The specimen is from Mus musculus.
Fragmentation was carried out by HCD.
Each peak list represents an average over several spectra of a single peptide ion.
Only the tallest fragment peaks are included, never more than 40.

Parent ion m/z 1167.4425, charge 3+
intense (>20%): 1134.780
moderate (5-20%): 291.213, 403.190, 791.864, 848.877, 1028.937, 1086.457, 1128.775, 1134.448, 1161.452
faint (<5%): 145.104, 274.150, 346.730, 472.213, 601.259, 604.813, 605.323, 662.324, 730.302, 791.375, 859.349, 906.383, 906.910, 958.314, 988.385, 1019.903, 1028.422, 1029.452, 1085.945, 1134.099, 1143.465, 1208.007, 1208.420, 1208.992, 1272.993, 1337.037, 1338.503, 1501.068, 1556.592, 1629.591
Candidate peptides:
1. (+144.10)-EES(+79.97)EEEEEDDEDDDEEDEEEEK(+144.10)EK(+144.10) | 0.99
Chemical formula: C126[13C]9H203N29[15N]3O74P
Calculated monoisotopic mass: 3499.3056 Da
Share of listed intensity explained: 84%
Cleavages seen: 14 of 23
Source protein: Protein DEK (Dek, Q7TNV0)
Stretches of unproven order: S3-E5, E11-D12, K22-E23
Peak annotations: 1134.780 p-98^3+, 1134.448 y16-18^2+, 1161.452 p-18^3+, 791.864 y10^2+ 13C, 1028.937 y14^2+ 13C, 403.190 b2, 291.213 y1, 848.877 y11^2+, 1086.457 y15^2+ 13C, 604.813 y7^2+, 662.324 y8^2+, 906.383 y12^2+, 988.385 b7-98, 791.375 y10^2+, 601.259 b4-98, 605.323 y7^2+ 13C, 346.730 y3^2+, 730.302 b5-98, 472.213 b3-98, 1028.422 y14^2+, 1019.903 y14-17^2+, 1085.945 y15^2+, 1143.465 y16^2+, 1556.592 b23-98^2+, 1337.037 y19^2+, 859.349 b6-98, 1208.007 y17^2+, 274.150 b1, 1029.452 y14^2+ 13C2